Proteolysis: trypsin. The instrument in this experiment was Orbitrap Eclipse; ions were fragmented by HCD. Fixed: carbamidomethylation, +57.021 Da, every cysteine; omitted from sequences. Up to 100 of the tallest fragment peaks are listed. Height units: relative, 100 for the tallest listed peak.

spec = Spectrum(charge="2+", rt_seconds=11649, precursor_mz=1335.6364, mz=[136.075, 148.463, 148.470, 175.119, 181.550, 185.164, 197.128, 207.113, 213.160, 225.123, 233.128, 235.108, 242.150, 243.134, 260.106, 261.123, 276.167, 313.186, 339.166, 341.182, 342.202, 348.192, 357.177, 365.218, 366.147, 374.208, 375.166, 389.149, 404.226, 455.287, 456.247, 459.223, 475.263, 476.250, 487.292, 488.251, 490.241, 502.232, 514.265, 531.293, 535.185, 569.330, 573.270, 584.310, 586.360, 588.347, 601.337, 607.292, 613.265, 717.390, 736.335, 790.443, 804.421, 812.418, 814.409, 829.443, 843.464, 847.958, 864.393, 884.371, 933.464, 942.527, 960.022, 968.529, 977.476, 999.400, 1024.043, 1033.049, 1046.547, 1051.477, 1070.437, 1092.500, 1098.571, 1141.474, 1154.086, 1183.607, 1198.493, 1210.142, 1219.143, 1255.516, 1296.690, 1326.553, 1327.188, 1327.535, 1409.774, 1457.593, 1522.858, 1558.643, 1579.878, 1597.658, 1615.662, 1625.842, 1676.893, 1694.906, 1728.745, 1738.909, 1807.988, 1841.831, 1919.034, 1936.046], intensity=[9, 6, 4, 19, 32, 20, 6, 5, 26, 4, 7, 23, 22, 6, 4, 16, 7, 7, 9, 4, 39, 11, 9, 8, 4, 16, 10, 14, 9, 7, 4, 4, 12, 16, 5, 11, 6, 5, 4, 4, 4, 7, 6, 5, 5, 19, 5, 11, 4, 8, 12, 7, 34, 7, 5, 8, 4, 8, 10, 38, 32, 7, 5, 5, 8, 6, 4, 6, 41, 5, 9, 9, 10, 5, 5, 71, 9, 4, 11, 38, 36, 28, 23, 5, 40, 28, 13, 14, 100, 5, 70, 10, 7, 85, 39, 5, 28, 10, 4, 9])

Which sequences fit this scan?
VIEINPYLLGTMAGGAADCSFWER
Estimated probability: 0.99

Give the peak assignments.
m/z 1615.66: y15
m/z 342.20: b3
m/z 1728.75: y16
m/z 884.37: y6
m/z 1255.52: y11
m/z 1326.55: y12
m/z 1457.59: y13
m/z 213.16: b2
m/z 185.16: a2
m/z 175.12: y1
m/z 374.21: int. PYL
m/z 1558.64: y14
m/z 488.25: int. INPY
m/z 1841.83: y17
m/z 375.17: int. NPY
m/z 1070.44: y8
m/z 339.17: int. EIN-18
m/z 136.08: Imm-Y
m/z 1198.49: y10
m/z 357.18: int. EIN
m/z 829.44: b7
m/z 812.42: b7-17
m/z 455.29: b4
m/z 569.33: b5
m/z 942.53: b8
m/z 999.40: y7
m/z 490.24: y3
m/z 1141.47: y9
m/z 1051.48: y19^2
m/z 1597.66: y15-18
m/z 487.29: int. PYLL
m/z 260.11: int. MAG

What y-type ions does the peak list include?
y1, y3, y6, y7, y8, y9, y10, y11, y12, y13, y14, y15, y16, y17 and y19.